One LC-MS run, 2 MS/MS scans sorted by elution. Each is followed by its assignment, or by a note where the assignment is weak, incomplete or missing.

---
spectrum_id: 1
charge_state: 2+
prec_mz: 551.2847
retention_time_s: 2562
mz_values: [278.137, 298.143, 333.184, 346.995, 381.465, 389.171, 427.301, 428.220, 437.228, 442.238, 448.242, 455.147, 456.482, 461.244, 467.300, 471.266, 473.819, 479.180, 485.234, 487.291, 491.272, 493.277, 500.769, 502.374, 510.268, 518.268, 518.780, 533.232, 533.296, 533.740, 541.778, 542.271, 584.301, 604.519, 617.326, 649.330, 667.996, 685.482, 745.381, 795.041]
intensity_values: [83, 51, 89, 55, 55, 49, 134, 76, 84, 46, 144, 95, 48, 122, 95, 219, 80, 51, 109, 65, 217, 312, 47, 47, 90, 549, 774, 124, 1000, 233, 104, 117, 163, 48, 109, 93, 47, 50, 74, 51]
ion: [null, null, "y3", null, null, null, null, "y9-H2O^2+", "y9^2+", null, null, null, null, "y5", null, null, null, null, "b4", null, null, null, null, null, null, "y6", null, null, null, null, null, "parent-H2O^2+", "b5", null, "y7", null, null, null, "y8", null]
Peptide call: DLQQVGGASAR - 95%

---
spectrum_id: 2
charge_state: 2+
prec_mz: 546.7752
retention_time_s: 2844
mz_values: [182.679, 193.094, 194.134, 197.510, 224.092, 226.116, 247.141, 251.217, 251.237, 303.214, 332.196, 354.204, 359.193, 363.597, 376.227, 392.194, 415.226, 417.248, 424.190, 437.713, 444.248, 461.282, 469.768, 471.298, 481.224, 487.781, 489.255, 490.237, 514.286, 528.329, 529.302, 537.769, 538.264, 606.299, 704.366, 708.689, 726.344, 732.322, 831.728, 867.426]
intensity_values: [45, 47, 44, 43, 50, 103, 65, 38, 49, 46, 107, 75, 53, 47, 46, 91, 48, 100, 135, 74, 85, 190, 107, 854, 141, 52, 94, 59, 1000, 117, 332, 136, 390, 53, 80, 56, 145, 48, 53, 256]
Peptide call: no confident match

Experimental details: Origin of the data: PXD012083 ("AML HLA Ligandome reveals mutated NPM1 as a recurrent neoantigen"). The sample derives from Homo sapiens. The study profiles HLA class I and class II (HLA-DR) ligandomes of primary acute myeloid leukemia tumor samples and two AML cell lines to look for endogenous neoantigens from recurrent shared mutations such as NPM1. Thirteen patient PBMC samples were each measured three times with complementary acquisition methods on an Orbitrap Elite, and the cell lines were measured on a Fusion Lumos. Sample conditions: material: peripheral blood mononuclear cells; clinical group: acute myeloid leukemia; extract: HLA-bound peptides (immunoprecipitation). Which protease was used? None; the peptides were measured undigested. Fragmented by CID.